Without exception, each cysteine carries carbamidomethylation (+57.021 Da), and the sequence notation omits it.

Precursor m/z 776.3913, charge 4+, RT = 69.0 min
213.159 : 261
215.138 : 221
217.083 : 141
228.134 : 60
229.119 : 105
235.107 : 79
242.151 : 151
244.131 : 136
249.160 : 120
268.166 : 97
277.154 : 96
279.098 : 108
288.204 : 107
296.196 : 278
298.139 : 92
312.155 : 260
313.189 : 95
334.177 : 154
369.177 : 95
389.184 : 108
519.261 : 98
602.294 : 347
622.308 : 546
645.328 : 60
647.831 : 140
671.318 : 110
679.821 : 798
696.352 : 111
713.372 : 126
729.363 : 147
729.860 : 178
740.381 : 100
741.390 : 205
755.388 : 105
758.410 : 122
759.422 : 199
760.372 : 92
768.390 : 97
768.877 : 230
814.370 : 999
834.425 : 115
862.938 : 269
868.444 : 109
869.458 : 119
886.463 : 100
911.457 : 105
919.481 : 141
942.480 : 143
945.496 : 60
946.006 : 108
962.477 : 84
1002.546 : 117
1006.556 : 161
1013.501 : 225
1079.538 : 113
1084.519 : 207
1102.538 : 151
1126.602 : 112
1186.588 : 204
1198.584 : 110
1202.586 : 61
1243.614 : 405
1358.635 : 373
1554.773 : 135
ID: LTVLSDEQSEYIGIPVN(+0.98)GPFKPDTYRY, probability 99%
Formula: C142H212N32O46
Theoretical neutral mass: 3101.5233 Da
Explained intensity: 67%
Bonds covered: 14 of 26
Protein match: Adenosylhomocysteinase (PHATRDRAFT_18319, B7FT14)
Location: 455-481
Order not fixed by the main ion series: L1-T2, V3-Q8, S9-E10, P19-F20, P22-D23, T24-Y27
Peaks accounted for:
ion	m/z
int. VL	213.159
b_2+	215.138
int. SE	217.083
int. YI-CO	249.160
int. GIP	268.166
int. YI	277.154
b_3-H2O+	296.196
int. PVN(+0.98)	312.155
int. YIG	334.177
int. PVN(+0.98)G	369.177
y_4+	602.294
y_10++	622.308
y_11-NH3++	671.318
y_11++	679.821
y_12++	729.363
y_12++ M+1	729.860
b_7-H2O+	740.381
y_13-H2O++	768.877
y_6+	814.370
y_14++	834.425
y_15++	862.938
b_8-H2O+	868.444
b_8+	886.463
y_16++	919.481
y_7+	942.480
b_10-H2O+	1084.519
b_10+	1102.538
y_9+	1186.588
y_10+	1243.614
y_11+	1358.635
y_13+	1554.773

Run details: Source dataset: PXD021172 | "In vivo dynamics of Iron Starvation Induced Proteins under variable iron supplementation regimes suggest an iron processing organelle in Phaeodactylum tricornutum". The sample material stems from Phaeodactylum tricornutum. Recorded for this sample: material: cells. The enzyme used for digestion was trypsin. Recorded on Q Exactive Plus.